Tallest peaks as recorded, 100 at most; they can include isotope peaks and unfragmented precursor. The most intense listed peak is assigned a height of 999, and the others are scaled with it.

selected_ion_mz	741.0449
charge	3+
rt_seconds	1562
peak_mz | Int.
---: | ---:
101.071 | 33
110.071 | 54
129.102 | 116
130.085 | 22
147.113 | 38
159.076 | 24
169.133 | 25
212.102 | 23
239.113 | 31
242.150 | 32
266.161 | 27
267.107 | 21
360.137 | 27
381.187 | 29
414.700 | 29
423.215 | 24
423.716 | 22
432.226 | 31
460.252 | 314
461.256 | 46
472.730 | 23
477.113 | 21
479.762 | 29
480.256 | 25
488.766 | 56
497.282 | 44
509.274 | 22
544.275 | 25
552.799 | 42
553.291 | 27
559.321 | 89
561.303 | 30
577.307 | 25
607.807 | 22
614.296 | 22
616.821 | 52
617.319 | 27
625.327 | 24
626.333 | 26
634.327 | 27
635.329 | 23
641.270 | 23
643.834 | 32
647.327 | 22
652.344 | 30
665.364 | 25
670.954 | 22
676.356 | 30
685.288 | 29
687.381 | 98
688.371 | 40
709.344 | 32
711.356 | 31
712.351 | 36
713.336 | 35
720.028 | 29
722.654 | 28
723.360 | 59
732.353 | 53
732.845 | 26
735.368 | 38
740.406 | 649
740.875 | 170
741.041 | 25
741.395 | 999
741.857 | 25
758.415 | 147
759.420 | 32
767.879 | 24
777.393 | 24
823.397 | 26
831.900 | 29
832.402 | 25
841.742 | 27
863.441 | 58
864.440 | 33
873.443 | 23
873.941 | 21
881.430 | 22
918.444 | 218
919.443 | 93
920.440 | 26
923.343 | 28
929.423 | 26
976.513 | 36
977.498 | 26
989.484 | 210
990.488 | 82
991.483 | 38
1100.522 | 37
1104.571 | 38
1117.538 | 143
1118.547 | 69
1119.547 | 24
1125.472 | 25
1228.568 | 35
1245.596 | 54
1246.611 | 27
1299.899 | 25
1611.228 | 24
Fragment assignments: imm(Q) (101.07) | imm(H) (110.07) | int GT (159.08) | int QL (242.15) | b_2 (266.16) | b_3 (381.19) | b_8-H2O(2+) (423.22) | b_8-H2O(2+) 13C (423.72) | b_8(2+) (432.23) | y_4 (460.25) | y_4 13C (461.26) | b_9-H2O(2+) (479.76) | b_9-NH3(2+) (480.26) | b_9(2+) (488.77) | b_10-NH3(2+) (544.28) | b_10(2+) (552.80) | y_5 (559.32) | b_5 (577.31) | b_11-H2O(2+) (607.81) | y_11-H2O(2+) (614.30) | b_11(2+) (616.82) | b_11(2+) 13C (617.32) | b_6 (634.33) | b_12-NH3(2+) (643.83) | b_12(2+) (652.34) | y_6 (687.38) | b_13-H2O(2+) (723.36) | b_13(2+) (732.35) | b_7 (735.37) | precursor(3+) (741.04) | y_7 (758.42) | y_7 13C (759.42) | b_14(2+) (767.88) | b_15-NH3(2+) (823.40) | b_15(2+) (831.90) | b_15(2+) 13C (832.40) | b_8 (863.44) | b_8 13C (864.44) | b_16(2+) (881.43) | y_8 (918.44) | y_8 13C (919.44) | y_8 13C2 (920.44) | b_9 (976.51) | y_9 (989.48) | y_9 13C (990.49) | y_9 13C2 (991.48) | y_10-NH3 (1100.52) | b_10 (1104.57) | y_10 (1117.54) | y_10 13C (1118.55) | y_10 13C2 (1119.55) | y_11-NH3 (1228.57) | y_11 (1245.60)
Putative peptide: HKDPVGTQLQQAC[+57.0215]AQVPTSR
Certainty: firm
Elemental formula: C92H153N31O31S
Monoisotopic mass: 2220.1069 Da
Mass error: +2.7 ppm
Explained intensity: 48%
Bonds covered: 14 of 19
Measured neutral mass: 2220.113 Da
Order taken from the database: H1-K2, P4-V5, P17-R20

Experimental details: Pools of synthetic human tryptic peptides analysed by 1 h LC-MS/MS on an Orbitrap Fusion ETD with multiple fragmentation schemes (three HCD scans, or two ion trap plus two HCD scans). The sample: run type: standard. Fragmentation | HCD. Source: synthetic peptides.